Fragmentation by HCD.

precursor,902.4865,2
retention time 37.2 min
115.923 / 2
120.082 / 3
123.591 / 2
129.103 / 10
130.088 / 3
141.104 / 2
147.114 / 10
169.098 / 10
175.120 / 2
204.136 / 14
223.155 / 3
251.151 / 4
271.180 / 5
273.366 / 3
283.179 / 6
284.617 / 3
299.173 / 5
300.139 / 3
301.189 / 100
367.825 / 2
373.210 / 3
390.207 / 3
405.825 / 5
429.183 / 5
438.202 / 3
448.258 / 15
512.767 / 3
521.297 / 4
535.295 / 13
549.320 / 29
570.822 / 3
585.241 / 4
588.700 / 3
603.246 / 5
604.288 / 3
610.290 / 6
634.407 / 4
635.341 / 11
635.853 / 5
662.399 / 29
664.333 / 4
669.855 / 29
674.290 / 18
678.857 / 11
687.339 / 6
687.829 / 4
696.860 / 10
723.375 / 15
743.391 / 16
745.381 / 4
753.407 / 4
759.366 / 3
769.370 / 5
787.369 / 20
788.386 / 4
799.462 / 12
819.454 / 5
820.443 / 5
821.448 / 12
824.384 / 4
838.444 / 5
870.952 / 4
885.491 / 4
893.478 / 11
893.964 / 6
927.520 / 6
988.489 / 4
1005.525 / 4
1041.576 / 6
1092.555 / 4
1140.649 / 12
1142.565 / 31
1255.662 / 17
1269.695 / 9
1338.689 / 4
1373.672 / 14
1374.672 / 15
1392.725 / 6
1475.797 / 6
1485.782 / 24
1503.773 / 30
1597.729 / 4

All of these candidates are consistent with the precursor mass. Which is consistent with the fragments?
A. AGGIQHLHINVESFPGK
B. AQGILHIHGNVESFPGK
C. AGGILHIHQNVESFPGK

Chosen: C (AGGILHIHQNVESFPGK). b and y ions that find a matching peak: 17 for A, 14 for B and 24 for C.

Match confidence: 0.99
Peak identities:
120.082	Imm-F
129.103	y1-H2O+
130.088	y1-NH3+
147.114	y1+
204.136	y2+
223.155	int(LH-CO)
251.151	int(LH)
271.180	a4+
283.179	y3-H2O+
299.173	b4+
301.189	y3+
448.258	y4+
512.767	b10-NH3++
535.295	y5+
549.320	b6+
570.822	b11++
634.407	a7+
635.341	b12++
662.399	b7+
664.333	y6+
669.855	b13-H2O++
678.857	b13++
696.860	y12++
743.391	b14-H2O++
745.381	y7-H2O+
753.407	y13++
799.462	b8+
838.444	y15++
893.478	prec-H2O++
893.964	prec-NH3++
927.520	b9+
988.489	y9-NH3+
1005.525	y9+
1041.576	b10+
1140.649	b11+
1142.565	y10+
1255.662	y11+
1269.695	b12+
1338.689	b13-H2O+
1392.725	y12+
1485.782	b14-H2O+
1503.773	b14+